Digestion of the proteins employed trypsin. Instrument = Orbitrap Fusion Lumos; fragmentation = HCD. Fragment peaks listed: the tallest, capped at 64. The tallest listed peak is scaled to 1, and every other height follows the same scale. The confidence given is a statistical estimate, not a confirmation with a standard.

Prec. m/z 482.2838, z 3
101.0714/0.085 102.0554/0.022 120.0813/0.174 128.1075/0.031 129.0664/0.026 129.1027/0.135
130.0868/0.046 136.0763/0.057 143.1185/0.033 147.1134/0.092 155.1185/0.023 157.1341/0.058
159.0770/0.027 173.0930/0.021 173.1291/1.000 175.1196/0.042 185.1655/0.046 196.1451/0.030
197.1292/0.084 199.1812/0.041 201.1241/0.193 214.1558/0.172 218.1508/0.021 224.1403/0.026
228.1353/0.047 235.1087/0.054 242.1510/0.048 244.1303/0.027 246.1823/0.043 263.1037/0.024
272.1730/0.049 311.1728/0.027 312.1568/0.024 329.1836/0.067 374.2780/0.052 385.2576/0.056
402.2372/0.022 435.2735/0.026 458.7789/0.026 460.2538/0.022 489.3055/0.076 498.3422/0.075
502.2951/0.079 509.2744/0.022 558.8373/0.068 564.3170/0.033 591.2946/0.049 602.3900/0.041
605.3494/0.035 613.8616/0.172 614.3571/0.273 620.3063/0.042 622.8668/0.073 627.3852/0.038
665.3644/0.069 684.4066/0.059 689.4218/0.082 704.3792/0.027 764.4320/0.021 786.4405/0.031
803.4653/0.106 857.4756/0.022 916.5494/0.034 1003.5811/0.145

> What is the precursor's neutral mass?
Taking the proton mass 1.00728 off the m/z and then multiplying by 3 gives 1443.830 Da.

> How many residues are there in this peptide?
13 residues in total.

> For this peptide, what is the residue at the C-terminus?
The residue is lysine (K).

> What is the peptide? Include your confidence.
TVQISLNSIDKVK
Assignment confidence: very high

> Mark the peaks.
mz,ion
101.0714,Q immonium
129.1027,y1-H2O+
130.0868,y1-NH3+
147.1134,y1+
173.1291,a2+
201.1241,b2+
214.1558,QI-CO internal
228.1353,VQ internal
242.1510,QI internal
244.1303,DK internal
246.1823,y2+
311.1728,b3-H2O+
312.1568,b3-NH3+
329.1836,b3+
374.2780,y3+
402.2372,y7++
458.7789,y8++
489.3055,y4+
502.2951,y9++
558.8373,y10++
602.3900,y5+
613.8616,y11-H2O++
614.3571,y11-NH3++
622.8668,y11++
689.4218,y6+
786.4405,y7-NH3+
803.4653,y7+
916.5494,y8+
1003.5811,y9+
Apparently also in the isolation window: EAVTELFR [z=2] - y1+ 175.1196, y3+ 435.2735, y4+ 564.3170, y5+ 665.3644, y6+ 764.4320